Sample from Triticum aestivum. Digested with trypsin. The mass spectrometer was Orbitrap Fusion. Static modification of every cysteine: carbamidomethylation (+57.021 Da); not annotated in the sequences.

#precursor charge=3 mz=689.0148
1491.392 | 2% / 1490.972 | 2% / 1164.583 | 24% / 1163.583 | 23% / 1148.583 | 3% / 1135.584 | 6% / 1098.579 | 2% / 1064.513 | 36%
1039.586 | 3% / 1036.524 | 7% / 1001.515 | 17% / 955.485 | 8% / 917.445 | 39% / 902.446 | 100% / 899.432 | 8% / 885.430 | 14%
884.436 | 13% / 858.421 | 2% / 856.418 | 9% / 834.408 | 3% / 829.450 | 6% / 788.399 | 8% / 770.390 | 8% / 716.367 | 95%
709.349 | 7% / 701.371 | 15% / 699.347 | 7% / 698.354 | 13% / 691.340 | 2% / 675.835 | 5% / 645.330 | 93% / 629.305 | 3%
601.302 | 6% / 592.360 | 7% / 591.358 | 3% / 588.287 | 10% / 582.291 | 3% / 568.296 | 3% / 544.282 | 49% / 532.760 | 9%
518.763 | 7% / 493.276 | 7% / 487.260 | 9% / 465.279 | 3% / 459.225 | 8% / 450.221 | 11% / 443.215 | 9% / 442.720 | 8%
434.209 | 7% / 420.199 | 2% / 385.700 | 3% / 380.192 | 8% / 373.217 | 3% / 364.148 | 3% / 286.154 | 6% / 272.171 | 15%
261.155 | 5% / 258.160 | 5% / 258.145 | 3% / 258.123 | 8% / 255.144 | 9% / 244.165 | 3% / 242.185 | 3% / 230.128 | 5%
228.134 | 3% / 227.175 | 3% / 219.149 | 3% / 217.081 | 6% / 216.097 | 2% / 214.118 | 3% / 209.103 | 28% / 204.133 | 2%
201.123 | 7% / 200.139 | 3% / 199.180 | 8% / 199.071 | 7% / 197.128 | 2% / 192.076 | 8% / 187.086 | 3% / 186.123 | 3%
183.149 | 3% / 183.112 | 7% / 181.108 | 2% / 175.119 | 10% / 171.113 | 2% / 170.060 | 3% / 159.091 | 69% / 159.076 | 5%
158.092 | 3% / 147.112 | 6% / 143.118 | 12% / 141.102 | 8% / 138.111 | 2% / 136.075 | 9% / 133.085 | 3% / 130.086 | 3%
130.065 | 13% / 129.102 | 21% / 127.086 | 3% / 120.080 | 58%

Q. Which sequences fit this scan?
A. AHPGGPALSEFVWATGNTPR (confidence 0.99)

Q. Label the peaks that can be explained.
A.
120.080 → imm. F
158.092 → y(1)-NH3
159.076 → int TG
159.091 → imm. W
175.119 → y(1)
181.108 → a(2)
183.112 → int LS-H2O
199.071 → int SE-H2O
201.123 → int LS
209.103 → b(2)
216.097 → int NT
217.081 → int SE
230.128 → int WA-CO
255.144 → y(2)-NH3
258.123 → int WA
258.160 → int VW-CO
272.171 → y(2)
286.154 → int VW
364.148 → int SEF
373.217 → y(3)
380.192 → int PGGPA
385.700 → b(9)-H2O 2+
420.199 → b(5)
442.720 → y(8)-H2O 2+
443.215 → y(8)-NH3 2+
450.221 → b(10)-H2O 2+
459.225 → b(10) 2+
487.260 → y(4)
493.276 → int PGGPAL
532.760 → b(11) 2+
544.282 → y(5)
582.291 → b(12) 2+
588.287 → b(7)
645.330 → y(6)
698.354 → y(7)-H2O
699.347 → y(7)-NH3
701.371 → b(8)
716.367 → y(7)
770.390 → b(9)-H2O
788.399 → b(9)
884.436 → y(8)-H2O
899.432 → b(10)-H2O
902.446 → y(8)
917.445 → b(10)
1001.515 → y(9)
1036.524 → a(11)
1064.513 → b(11)
1135.584 → a(12)
1148.583 → y(10)
1163.583 → b(12)
1164.583 → b(12) isotope

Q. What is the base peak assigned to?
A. m/z 902.446, ion y(8), the last 8 residues (WATGNTPR), charge 1+.

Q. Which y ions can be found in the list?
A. y1, y2, y3, y4, y5, y6, y7, y8, y9 and y10.